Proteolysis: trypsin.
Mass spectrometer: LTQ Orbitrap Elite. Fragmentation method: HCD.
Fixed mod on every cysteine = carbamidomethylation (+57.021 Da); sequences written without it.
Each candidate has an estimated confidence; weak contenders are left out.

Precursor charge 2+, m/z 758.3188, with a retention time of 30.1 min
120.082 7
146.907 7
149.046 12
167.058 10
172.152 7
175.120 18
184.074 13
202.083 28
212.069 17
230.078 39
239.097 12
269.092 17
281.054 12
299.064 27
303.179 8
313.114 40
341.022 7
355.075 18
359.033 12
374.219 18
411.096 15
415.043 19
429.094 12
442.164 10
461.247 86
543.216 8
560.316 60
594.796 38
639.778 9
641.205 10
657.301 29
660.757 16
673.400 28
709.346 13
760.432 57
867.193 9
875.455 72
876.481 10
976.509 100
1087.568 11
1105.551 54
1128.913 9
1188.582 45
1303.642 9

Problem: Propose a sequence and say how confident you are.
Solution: NDT(ph)ETDSLVSAQR
Match confidence: 0.99

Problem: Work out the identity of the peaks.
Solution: y1 175.120 | a2 202.083 | b2-H2O 212.069 | b2 230.078 | y2 303.179 | b3-H3PO4 313.114 | y3 374.219 | b3 411.096 | b4-H3PO4 442.164 | y4 461.247 | y5 560.316 | y11-H3PO4++ 594.796 | y6 673.400 | y7 760.432 | y8 875.455 | y9 976.509 | y10 1105.551 | y11-H3PO4 1188.582

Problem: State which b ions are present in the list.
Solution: b2 and b3.